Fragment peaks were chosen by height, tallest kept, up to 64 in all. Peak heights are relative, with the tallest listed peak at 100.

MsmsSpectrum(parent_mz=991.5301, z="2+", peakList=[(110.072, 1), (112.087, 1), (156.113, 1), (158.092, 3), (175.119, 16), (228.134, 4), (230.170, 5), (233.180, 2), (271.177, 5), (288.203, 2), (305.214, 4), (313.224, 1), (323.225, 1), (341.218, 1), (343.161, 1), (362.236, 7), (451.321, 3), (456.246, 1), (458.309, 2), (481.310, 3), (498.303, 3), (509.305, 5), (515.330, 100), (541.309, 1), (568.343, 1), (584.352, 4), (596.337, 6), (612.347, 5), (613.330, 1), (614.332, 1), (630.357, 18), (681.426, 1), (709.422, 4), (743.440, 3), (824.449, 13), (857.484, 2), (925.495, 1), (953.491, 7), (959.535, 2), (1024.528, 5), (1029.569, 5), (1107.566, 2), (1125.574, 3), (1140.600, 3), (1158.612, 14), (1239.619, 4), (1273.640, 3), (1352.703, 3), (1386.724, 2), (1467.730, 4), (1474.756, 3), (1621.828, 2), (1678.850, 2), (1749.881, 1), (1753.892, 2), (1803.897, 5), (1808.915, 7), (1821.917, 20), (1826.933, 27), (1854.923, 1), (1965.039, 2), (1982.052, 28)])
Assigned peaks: 175.119 y1; 288.203 y2; 458.309 y4; 515.330 y5; 630.357 y6; 743.440 y7; 857.484 y8; 1029.569 y10; 1158.612 y11; 1273.640 y12; 1386.724 y13; 362.236 b1; 509.305 b2; 596.337 b3; 709.422 b4; 824.449 b5; 953.491 b6; 1024.528 b7; 1125.574 b8; 1239.619 b9; 1352.703 b10; 1467.730 b11; 158.092 y1-NH3; 271.177 y2-NH3; 498.303 y5-NH3; 613.330 y6-NH3; 1140.600 y11-H2O; 1107.566 b8-H2O; 481.310 a2; 568.343 a3; 681.426 a4; 925.495 a6; 1982.052 precursor; 228.134 int NL; 341.218 int GGLL; 343.161 int NLN[+0.9840]; 112.087 Imm-R-NH3; 305.214 tag ion
Proposed sequence: [+304.2071]-GFSLDEATNLN[+0.9840]GGLLR
Match confidence: 99%
Modified residues: a TMTpro tag on the N-terminus and deamidation on N11 | Elemental formula: C80[13C]7H141N21[15N]2O29 | Theoretical neutral mass: 1981.0441 Da | Precursor mass error: +0.8 ppm | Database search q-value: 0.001 | Order not fixed by the main ion series: G13-L14

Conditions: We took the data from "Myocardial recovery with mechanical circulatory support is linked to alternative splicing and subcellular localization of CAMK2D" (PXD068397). Sample: Homo sapiens. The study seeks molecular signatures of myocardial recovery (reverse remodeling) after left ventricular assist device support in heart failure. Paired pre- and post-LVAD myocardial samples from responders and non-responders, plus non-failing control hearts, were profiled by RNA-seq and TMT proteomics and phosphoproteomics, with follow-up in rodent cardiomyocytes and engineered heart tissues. Digested with trypsin. Mass spectrometer used: Q Exactive HF-X. Note that fragments of known charge are reported as if singly charged.